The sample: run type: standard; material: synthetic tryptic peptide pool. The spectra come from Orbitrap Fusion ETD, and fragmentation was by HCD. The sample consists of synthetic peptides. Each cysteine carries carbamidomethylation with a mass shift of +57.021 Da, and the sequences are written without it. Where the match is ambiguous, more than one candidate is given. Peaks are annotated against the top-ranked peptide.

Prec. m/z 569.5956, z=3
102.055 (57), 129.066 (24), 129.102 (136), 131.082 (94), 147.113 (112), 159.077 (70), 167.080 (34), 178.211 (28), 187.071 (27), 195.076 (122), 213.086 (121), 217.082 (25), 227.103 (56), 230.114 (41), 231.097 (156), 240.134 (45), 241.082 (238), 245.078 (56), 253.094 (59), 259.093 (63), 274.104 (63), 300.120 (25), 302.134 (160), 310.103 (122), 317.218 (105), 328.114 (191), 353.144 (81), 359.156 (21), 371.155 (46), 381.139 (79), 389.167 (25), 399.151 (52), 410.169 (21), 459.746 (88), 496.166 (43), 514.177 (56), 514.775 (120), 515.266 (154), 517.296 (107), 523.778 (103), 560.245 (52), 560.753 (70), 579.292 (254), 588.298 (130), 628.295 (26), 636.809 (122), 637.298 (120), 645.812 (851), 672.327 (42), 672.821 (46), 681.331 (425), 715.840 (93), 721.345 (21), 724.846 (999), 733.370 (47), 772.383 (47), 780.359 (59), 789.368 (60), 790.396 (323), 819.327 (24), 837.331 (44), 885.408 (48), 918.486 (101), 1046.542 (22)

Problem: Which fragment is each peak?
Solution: y1 +K at 147.113, y3 +GL at 317.218, y5 +AE at 517.296, y7 +SE at 733.370, y8 +G at 790.396, y9 +K at 918.486, y9++ at 459.746, y10 +Q at 1046.542, y10++ at 523.778, y11++ +E at 588.298, y12++ +D at 645.812, y13++ +A at 681.331, y14++ +S at 724.846, y15++ +E at 789.368, b2 +EE at 259.093, y1-H2O at 129.102, y8-H2O at 772.383, y10-H2O++ at 514.775, y10-NH3++ at 515.266, y11-H2O++ at 579.292, y12-H2O++ at 636.809, y12-NH3++ at 637.298, y13-H2O++ at 672.327, y13-NH3++ at 672.821, y14-H2O++ at 715.840, y15-H2O++ at 780.359, b2-H2O at 241.082, b3-H2O at 328.114, b4-H2O at 399.151, b5-H2O at 514.177, a1 at 102.055, a2 at 231.097, internal-SA-CO at 131.082, internal-SA at 159.077, internal-AD at 187.071, internal-ES at 217.082, internal-DE at 245.078, internal-SAD at 274.104

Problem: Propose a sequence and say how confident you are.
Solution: EESADEQKGSEAEGLK (prob. 99%)

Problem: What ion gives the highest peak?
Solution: The ion at m/z 724.846 is y14++, corresponding to the last 14 residues (SADEQKGSEAEGLK), charge 2+.

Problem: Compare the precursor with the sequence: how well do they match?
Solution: With a calculated m/z of 569.5954, the error comes to +0.4 ppm.

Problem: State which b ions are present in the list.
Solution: b2.

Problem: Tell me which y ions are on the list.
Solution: y1, y3, y5, y7, y8, y9, y10, y11, y12, y13, y14 and y15.